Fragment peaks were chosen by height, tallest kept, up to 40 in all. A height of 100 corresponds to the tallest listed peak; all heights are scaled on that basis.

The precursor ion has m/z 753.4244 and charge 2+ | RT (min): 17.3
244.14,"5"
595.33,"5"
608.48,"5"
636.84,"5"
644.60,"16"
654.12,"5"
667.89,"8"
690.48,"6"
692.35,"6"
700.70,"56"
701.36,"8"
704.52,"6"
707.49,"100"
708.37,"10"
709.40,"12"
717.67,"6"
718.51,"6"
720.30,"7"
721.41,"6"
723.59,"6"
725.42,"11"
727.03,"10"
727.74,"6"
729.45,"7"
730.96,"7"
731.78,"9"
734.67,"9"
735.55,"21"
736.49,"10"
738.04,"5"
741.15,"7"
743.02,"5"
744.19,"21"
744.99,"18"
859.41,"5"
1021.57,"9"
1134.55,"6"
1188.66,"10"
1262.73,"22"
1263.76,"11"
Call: RPNEPNSILLQPK, probability 90%
Modifications: none | Matched intensity: 16% | Cleavages seen: 3 of 12 | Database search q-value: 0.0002 | From protein: Plasma membrane ascorbate-dependent reductase CYBRD1 (CYBRD1, A0A9L0RGX1) | Residues: 277-289 | Organism: Equus caballus
Peak annotations:
244.14  y(2)
690.48  b(6)-H2O
744.19  precursor-H2O 2+
1021.57  b(9)
1134.55  b(10)
1262.73  b(11)
1263.76  b(11) 13C

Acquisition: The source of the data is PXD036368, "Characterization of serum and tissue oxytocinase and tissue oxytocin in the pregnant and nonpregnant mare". Taxonomy: Equus caballus. The study characterizes oxytocinase (LNPEP) and oxytocin (OXT) in mares across reproductive states and tissues. For LC-MS/MS, SDS-PAGE gel bands at the expected molecular weights of LNPEP (about 115-150 kDa) and OXT (about 10-17 kDa) were excised from equine tissue extracts to confirm protein identity. Digested with trypsin. The instrument in this experiment was Orbitrap Fusion. Fragment masses are of low resolution, good to about 0.5 m/z.